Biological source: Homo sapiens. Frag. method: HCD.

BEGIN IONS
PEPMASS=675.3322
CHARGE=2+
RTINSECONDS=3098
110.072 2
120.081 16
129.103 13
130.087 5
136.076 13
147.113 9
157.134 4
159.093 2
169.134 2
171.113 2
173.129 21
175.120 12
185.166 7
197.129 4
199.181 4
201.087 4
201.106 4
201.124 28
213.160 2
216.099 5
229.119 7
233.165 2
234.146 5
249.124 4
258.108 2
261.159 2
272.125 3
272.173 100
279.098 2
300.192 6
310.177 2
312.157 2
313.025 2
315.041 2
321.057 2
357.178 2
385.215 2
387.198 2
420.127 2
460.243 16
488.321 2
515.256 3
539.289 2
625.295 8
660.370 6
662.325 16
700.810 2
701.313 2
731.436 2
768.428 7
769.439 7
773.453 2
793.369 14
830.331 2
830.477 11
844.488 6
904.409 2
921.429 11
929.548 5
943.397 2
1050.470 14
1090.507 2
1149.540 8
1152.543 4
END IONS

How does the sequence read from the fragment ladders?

Precursor m/z = 675.3322, charge = 2+, neutral mass = 1348.650 Da.

y ladder from the C-terminus, baseline water + proton = 19.018:
y1 175.120: +156.102 = R
y2 272.173: +97.053 = P
y3 387.198: +115.025 = D
y4 515.256: +128.058 = Q
y5 662.325: +147.069 = F
y6 793.369: +131.044 = M
y7 921.429: +128.060 = Q
y8 1050.470: +129.041 = E
y9 1149.540: +99.070 = V
Delta mass, final y ion to intact peptide (MH+): 200.12 = possibly L/I + S, or T + V

Starting from a proton (1.007), the b series reads from the N-terminus:
b2 201.124: +200.117 = possibly L/I + S, or T + V
b3 300.192: +99.068 = V

So far the sequence reads <gap 200.117>VEQMFQDPR, with masses in place of the unread parts.

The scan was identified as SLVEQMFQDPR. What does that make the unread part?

- SL: calculated 200.116, observed 200.117
Peptide mass: 1348.645 Da (calculated).

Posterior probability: 99%
Assignments: {"y1": 175.12, "y2": 272.17, "y3": 387.20, "y4": 515.26, "y5": 662.33, "y6": 793.37, "y7": 921.43, "y8": 1050.47, "y9": 1149.54, "b2": 201.12, "b3": 300.19, "y7-NH3": 904.41, "b5-H2O": 539.29, "a2": 173.13, "LV-CO internal": 185.17, "LV internal": 213.16, "VE internal": 229.12, "EQ internal": 258.11, "VEQ internal": 357.18, "imm(F)": 120.08}